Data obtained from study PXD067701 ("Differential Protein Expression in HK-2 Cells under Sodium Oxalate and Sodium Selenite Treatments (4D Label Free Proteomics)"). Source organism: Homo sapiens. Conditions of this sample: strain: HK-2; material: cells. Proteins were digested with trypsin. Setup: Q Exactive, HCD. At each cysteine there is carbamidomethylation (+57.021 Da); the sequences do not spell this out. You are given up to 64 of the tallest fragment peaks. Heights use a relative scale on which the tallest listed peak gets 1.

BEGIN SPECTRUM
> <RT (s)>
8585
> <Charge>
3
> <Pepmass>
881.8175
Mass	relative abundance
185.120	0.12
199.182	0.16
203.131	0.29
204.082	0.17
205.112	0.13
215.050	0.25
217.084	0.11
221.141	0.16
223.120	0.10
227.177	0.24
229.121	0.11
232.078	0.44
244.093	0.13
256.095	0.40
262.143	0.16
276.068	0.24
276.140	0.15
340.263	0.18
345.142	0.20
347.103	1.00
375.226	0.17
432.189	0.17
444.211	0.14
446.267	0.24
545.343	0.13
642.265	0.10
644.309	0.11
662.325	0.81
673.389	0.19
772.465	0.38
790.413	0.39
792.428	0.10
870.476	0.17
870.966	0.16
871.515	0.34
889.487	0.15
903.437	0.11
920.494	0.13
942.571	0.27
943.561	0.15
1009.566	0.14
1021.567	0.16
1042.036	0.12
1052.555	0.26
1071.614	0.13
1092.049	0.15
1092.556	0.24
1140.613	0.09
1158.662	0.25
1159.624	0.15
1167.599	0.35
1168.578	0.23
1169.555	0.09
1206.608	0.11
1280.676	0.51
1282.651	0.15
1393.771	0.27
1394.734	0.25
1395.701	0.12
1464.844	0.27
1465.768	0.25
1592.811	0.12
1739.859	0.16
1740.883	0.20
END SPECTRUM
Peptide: ILLLDEATSALDTESEAVVQVALDK
How sure: high
Modified residues: none | Calculated monoisotopic mass: 2642.3902 Da | Share of listed intensity explained: 16% | Bond coverage: 9 of 24 | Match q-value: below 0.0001 | Species: Homo sapiens | Neutral mass: 2642.431 Da | Stretches of unproven order: L4-S15, A17-V18, Q20-V21, D24-K25
Ions assigned:
  199.18 a2
  227.18 b2
  262.14 y2
  340.26 b3
  375.23 y3
  446.27 y4
  673.39 y6
  772.47 y7
  942.57 y9
  1009.57 b10-H2O
  1071.61 y10